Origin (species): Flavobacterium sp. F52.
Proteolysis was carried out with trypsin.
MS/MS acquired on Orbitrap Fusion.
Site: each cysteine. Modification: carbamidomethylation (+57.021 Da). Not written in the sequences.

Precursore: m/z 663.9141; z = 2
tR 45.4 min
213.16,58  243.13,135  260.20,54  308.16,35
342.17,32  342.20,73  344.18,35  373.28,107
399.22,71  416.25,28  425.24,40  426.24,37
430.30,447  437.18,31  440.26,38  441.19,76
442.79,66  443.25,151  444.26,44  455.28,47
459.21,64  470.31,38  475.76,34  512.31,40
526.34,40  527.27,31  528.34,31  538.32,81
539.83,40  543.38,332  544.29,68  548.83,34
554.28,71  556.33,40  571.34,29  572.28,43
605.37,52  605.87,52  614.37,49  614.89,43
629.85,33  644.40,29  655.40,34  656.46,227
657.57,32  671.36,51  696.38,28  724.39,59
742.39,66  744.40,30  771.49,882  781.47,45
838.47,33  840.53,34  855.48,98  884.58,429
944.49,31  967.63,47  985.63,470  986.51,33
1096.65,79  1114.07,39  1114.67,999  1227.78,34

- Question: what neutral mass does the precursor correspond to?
  It is 1325.814 Da, since (m/z − 1.00728) × 2 gives that value.

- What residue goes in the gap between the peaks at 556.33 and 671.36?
  Here the gap is 115.03, a match for aspartate (D) with its residue mass of 115.03.

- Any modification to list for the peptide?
  No, there is none to report.

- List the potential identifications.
  VIETLDLLGLLK
Probability: 0.99
Other contenders: none found

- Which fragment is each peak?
  b2: 213.16
IE internal: 243.13
y2: 260.20
b3: 342.20
IET internal: 344.18
y3: 373.28
DLLG internal: 399.22
b4-H2O: 425.24
y4: 430.30
y8 2+: 442.79
b4: 443.25
ETLD internal: 459.21
b5-H2O: 538.32
y5: 543.38
y10-H2O 2+: 548.83
b5: 556.33
y11-H2O 2+: 605.37
y11-NH3 2+: 605.87
y11 2+: 614.37
prec-NH3 2+: 655.40
y6: 656.46
b6: 671.36
y7: 771.49
y8: 884.58
y9-H2O: 967.63
y9: 985.63
y10-H2O: 1096.65
y10: 1114.67

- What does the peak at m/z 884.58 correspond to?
  The annotation at m/z 884.58 is y8, which stands for the last 8 residues (LDLLGLLK), charge 1+.

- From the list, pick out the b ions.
  b2, b3, b4, b5 and b6.